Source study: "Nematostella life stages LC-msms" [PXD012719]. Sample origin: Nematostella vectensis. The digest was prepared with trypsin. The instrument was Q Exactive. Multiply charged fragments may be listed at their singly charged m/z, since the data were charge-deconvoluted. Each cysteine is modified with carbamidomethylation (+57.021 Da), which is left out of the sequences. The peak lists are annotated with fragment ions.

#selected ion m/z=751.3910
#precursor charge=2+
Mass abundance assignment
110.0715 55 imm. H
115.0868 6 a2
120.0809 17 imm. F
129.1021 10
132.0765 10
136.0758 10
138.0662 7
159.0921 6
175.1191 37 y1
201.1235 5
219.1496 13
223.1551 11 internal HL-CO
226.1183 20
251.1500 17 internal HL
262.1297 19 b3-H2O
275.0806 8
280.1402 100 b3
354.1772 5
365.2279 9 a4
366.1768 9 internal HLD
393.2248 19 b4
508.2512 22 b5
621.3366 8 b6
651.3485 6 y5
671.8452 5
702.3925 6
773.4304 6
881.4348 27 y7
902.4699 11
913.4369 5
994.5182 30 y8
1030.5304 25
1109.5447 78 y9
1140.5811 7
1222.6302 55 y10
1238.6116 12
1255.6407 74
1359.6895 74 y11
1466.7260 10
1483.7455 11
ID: AAHLDIETFTLDR [very likely]
Modifications: none | Molecular formula: C66H104N18O22 | Mass error: +6.8 ppm | Bond coverage: 7 of 12 | From protein: Argininosuccinate synthase (NEMVEDRAFT_v1g173898, A7SSL8) | Protein positions: 295-307 | Protein's organism: Nematostella vectensis | Residues whose order the peaks leave open: E7-T8, F9-D12